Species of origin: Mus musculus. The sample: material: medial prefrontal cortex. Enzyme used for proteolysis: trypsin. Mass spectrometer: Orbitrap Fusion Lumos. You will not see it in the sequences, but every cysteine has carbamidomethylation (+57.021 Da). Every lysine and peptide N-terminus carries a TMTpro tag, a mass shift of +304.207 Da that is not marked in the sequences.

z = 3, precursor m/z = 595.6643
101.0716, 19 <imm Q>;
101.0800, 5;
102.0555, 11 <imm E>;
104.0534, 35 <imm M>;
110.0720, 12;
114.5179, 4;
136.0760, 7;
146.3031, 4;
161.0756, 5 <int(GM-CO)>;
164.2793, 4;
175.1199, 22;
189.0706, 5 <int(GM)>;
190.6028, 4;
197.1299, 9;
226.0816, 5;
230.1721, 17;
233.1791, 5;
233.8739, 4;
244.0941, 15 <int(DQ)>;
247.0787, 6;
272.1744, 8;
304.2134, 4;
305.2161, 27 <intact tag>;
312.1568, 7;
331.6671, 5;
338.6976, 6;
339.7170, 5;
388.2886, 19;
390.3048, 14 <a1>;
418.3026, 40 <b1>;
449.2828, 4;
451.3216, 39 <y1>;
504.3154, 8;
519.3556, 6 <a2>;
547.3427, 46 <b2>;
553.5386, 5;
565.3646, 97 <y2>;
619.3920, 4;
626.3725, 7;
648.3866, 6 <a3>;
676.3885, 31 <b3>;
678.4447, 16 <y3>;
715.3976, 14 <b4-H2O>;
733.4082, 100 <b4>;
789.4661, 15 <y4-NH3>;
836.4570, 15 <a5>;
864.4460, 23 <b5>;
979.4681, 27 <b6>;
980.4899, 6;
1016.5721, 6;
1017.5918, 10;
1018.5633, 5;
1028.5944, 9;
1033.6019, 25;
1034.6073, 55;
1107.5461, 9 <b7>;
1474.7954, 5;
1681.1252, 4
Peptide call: IEEGMDQINK
P(correct): 99%
PTMs: only the fixed ones
Bonds covered: 9 of 9
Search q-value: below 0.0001